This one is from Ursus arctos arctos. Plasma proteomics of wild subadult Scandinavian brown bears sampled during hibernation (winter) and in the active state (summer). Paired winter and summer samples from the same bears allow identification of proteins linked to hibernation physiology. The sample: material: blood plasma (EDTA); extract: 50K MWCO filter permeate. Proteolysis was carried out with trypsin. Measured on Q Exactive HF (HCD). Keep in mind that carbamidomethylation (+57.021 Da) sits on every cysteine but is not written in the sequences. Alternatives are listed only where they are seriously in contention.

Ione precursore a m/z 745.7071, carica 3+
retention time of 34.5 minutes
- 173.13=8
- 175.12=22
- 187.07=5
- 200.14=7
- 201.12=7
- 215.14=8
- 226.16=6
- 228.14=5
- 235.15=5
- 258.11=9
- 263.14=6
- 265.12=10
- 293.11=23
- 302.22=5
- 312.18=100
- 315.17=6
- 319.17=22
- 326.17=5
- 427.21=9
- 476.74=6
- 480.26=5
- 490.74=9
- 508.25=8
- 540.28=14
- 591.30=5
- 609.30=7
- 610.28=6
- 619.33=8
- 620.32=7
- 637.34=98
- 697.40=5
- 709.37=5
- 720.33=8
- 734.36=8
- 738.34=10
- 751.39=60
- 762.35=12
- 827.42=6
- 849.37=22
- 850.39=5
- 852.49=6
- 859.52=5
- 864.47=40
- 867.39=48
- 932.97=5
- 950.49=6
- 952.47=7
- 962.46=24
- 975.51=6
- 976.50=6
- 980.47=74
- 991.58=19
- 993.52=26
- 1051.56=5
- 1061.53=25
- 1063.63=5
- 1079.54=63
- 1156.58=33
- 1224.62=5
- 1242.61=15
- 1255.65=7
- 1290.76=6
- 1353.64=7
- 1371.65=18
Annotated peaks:
175.12	y(1) +R
312.18	y(2) +H
427.21	y(3) +D
637.34	y(5) +PL
319.17	y(5)^2+
751.39	y(6) +N
864.47	y(7) +L
993.52	y(8) +E
1156.58	y(9) +Y
1255.65	y(10) +V
932.97	y(15)^2+
187.07	b(2) +EG
258.11	b(3) +A
609.30	b(6) +IHT
738.34	b(7) +E
867.39	b(8) +E
980.47	b(9) +I
490.74	b(9)^2+
1079.54	b(10) +V
1242.61	b(11) +Y
1371.65	b(12) +E
619.33	y(5)-H2O
620.32	y(5)-NH3
734.36	y(6)-NH3
975.51	y(8)-H2O
976.50	y(8)-NH3
591.30	b(6)-H2O
720.33	b(7)-H2O
849.37	b(8)-H2O
1061.53	b(10)-H2O
1353.64	b(12)-H2O
200.14	LN-CO internal
228.14	LN internal
235.15	VY-CO internal
263.14	VY internal
265.12	YE-CO internal
293.11	YE internal
326.17	PLD internal
Interpretation: EGAIHTEEIVYELNPLDHR (prob. 0.99)
Chemical formula: C98H151N27O33; Precursor mass error: +1.2 ppm; Bond coverage: 15 of 18; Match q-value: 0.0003; Order not shown by the fragments: E1-G2, H5-T6, P15-L16